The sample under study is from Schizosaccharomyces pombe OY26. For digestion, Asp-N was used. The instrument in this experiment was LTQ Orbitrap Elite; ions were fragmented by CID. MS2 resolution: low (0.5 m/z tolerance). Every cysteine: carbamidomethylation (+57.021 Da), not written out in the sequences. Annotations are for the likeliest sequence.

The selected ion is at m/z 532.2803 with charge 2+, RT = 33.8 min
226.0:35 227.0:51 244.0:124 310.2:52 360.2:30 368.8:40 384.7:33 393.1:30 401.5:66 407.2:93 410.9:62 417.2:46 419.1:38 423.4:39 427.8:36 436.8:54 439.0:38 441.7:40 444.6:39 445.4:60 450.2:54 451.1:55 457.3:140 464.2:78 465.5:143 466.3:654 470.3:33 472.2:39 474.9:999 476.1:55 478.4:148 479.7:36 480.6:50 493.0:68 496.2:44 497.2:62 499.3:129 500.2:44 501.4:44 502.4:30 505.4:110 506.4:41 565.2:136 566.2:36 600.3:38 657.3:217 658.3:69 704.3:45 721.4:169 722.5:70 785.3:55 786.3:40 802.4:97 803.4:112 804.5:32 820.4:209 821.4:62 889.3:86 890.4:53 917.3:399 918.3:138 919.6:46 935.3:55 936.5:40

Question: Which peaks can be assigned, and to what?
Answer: {"b2-H2O": 226.0, "b2-NH3": 227.0, "b2": 244.0, "y2": 310.2, "y3": 407.2, "y4": 464.2, "y8²⁺": 474.9, "b4": 499.3, "b4 isotope": 500.2, "y5": 565.2, "y5 isotope": 566.2, "b5": 600.3, "b6": 657.3, "b6 isotope": 658.3, "y6": 721.4, "y6 isotope": 722.5, "y7-H2O": 802.4, "y7-NH3": 803.4, "y7-NH3 isotope": 804.5, "y7": 820.4, "y7 isotope": 821.4, "a8": 889.3, "b8": 917.3, "b8 isotope": 918.3}

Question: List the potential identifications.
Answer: DQVRTGPYK
ID confidence: 99%